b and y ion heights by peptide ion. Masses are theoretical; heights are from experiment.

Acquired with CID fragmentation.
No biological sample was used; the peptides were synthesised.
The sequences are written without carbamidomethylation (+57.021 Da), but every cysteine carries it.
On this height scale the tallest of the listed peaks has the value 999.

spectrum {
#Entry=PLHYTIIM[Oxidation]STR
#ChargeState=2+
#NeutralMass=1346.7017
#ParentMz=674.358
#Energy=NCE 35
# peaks
569.2897[999] y9++
1000.5132[270] y8
837.4499[240] y7
838.4822[170] b7
623.3181[120] y5
511.2664[110] b4
348.2030[100] b3
625.8317[80] y10++
736.4022[70] y6
510.2341[60] y4
1137.5721[60] y9
725.3981[50] b6
363.1987[40] y3
612.3140[40] b5
276.1666[20] y2
985.5176[20] b8
}

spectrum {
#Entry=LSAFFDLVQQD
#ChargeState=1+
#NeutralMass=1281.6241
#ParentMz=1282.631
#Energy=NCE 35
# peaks
1149.5939[999] b10
893.4767[839] b8
1021.5353[589] b9
794.4083[310] b7
681.3243[130] b6
1011.4782[100] y8
1082.5153[90] y9
602.3144[80] y5
717.3414[80] y6
864.4098[70] y7
390.1619[20] y3
489.2303[20] y4
566.2973[20] b5
}

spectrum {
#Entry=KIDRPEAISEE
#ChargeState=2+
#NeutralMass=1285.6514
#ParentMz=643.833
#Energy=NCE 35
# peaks
570.3064[999] b10++
923.5309[939] b8
462.2691[350] b8++
930.4527[320] y8
513.3143[250] b4
1045.4796[230] y9
810.4468[210] b7
1158.5637[210] y10
505.7851[200] b9++
1010.5629[170] b9
739.4097[160] b6
357.2133[150] b3
364.1351[150] y3
774.3516[130] y7
1139.6055[80] b10
579.7855[60] y10++
548.2562[50] y5
405.7271[40] b7++
477.2191[40] y4
277.1030[30] y2
242.1863[20] b2
610.3671[20] b5
370.2085[10] b6++
465.7300[10] y8++
523.2435[10] y9++
}

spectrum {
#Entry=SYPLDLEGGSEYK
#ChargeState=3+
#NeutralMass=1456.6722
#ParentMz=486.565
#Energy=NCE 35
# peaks
604.2957[999] y11++
251.1026[130] b2
640.2937[130] y6
689.3505[60] b6
576.2664[40] b5
583.2722[40] y5
385.1718[30] y7++
441.7138[20] y8++
461.2395[20] b4
310.1761[10] y2
320.6505[10] y6++
769.3363[10] y7
818.3931[10] b7
}

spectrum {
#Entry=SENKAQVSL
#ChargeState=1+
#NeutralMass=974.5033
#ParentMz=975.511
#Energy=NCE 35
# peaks
757.3839[999] b7
844.4159[290] b8
658.3155[220] b6
530.2569[130] b5
759.4359[130] y7
459.2198[60] b4
645.3930[40] y6
331.1248[10] b3
}

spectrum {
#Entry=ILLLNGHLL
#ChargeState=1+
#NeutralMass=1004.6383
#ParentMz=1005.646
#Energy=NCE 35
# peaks
874.5509[999] b8
761.4669[629] b7
779.4774[110] y7
553.3093[90] y5
666.3933[90] y6
892.5615[50] y8
439.2664[40] y4
382.2449[30] y3
624.4079[10] b6
}

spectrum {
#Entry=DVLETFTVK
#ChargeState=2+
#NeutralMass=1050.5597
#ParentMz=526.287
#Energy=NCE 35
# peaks
837.4716[999] y7
724.3876[400] y6
215.1026[320] b2
419.2395[280] y7++
595.3450[200] y5
806.3931[130] b7
328.1867[120] b3
494.2973[120] y4
457.2293[100] b4
558.2770[60] b5
347.2289[40] y3
468.7737[30] y8++
705.3454[30] b6
905.4615[30] b8
246.1812[20] y2
}